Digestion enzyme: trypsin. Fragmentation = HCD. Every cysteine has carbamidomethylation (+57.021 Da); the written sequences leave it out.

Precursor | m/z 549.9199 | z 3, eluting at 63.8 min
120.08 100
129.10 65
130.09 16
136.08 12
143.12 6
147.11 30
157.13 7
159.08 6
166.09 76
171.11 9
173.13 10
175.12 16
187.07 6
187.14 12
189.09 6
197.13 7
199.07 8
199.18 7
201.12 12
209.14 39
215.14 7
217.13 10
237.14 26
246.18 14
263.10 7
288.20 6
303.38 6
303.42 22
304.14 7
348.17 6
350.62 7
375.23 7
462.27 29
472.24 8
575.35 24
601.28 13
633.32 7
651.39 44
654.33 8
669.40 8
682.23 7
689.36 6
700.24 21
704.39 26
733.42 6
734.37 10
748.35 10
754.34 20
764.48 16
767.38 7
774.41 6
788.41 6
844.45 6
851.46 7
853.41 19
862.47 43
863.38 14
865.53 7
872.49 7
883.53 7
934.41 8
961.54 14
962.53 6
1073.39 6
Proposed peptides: {"AGHDM(+15.99)GDPFEISTVR": 0.99}
Modifications: oxidation on M5 | Chemical formula: C69H106N20O25S | Mass error: +1.2 ppm | Neutral mass: 1646.738 Da
Ions assigned: 175.12 is y_1 +R, 375.23 is y_3 +TV, 462.27 is y_4 +S, 575.35 is y_5 +I, 704.39 is y_6 +E, 851.46 is y_7 +F, 700.24 is b_7, 350.62 is b_7(2+), 1073.39 is b_10 +PFE, 682.23 is b_7-18, 120.08 is imm(F)